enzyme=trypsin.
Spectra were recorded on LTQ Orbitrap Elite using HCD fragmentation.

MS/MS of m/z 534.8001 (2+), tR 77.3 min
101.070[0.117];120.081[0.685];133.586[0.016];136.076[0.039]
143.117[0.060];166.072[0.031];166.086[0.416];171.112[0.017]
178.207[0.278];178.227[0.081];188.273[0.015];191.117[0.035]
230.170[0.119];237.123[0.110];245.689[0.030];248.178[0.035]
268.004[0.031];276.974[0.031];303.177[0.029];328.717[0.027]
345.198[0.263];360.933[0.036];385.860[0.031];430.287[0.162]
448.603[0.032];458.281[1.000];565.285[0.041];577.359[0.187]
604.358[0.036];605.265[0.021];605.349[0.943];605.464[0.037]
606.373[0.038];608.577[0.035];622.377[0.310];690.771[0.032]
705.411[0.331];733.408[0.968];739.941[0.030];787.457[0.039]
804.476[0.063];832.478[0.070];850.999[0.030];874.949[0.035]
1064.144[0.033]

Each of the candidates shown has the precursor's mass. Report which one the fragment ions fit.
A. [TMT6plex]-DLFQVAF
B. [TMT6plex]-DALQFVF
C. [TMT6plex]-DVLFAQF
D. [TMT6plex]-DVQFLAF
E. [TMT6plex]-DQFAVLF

A, [TMT6plex]-DLFQVAF.

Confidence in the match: 0.98
Fragment matches: 458.281 [b_2], 733.408 [b_4], 605.349 [b_3], 120.081 [immonium F], 166.086 [y_1], 705.411 [a_4], 345.198 [b_1], 577.359 [a_3], 430.287 [a_2], 230.170 [whole tag], 101.070 [immonium Q], 237.123 [y_2], 832.478 [b_5], 804.476 [a_5], 143.117 [VA-28 internal], 171.112 [VA internal]